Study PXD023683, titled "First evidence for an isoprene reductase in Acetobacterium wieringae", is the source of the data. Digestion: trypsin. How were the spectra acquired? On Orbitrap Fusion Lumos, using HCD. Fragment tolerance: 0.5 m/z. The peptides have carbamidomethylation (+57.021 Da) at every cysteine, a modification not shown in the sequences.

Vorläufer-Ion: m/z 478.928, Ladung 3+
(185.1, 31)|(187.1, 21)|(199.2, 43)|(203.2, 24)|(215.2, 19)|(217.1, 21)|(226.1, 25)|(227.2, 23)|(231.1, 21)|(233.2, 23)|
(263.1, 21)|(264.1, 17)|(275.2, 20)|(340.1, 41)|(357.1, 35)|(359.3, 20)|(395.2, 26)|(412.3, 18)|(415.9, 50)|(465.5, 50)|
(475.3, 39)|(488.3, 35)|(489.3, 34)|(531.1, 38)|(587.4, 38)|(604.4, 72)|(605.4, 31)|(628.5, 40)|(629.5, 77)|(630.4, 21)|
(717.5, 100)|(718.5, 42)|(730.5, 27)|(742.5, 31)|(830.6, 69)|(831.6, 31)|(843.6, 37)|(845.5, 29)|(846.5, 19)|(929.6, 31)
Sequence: ENMMVLLETVKK
Estimated probability: 0.99
PTMs: none; Elemental formula: C62H111N15O19S2; Matched intensity: 45%; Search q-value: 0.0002; Order not shown by the fragments: E1-M3, T9-V10
Peaks accounted for:
(185.1, 31) <n/a>|(187.1, 21) <n/a>|(199.2, 43) <n/a>|(203.2, 24) <n/a>|(215.2, 19) <n/a>|(217.1, 21) <n/a>|(226.1, 25) <b2-H2O>|(227.2, 23) <n/a>|(231.1, 21) <n/a>|(233.2, 23) <n/a>|
(263.1, 21) <n/a>|(264.1, 17) <n/a>|(275.2, 20) <y2>|(340.1, 41) <n/a>|(357.1, 35) <b3-H2O>|(359.3, 20) <y6++>|(395.2, 26) <n/a>|(412.3, 18) <n/a>|(415.9, 50) <y7++>|(465.5, 50) <y8++>|
(475.3, 39) <y4>|(488.3, 35) <n/a>|(489.3, 34) <n/a>|(531.1, 38) <y9++>|(587.4, 38) <n/a>|(604.4, 72) <y5>|(605.4, 31) <n/a>|(628.5, 40) <n/a>|(629.5, 77) <n/a>|(630.4, 21) <n/a>|
(717.5, 100) <y6>|(718.5, 42) <y6 isotope>|(730.5, 27) <n/a>|(742.5, 31) <n/a>|(830.6, 69) <y7>|(831.6, 31) <y7 isotope>|(843.6, 37) <n/a>|(845.5, 29) <n/a>|(846.5, 19) <n/a>|(929.6, 31) <y8>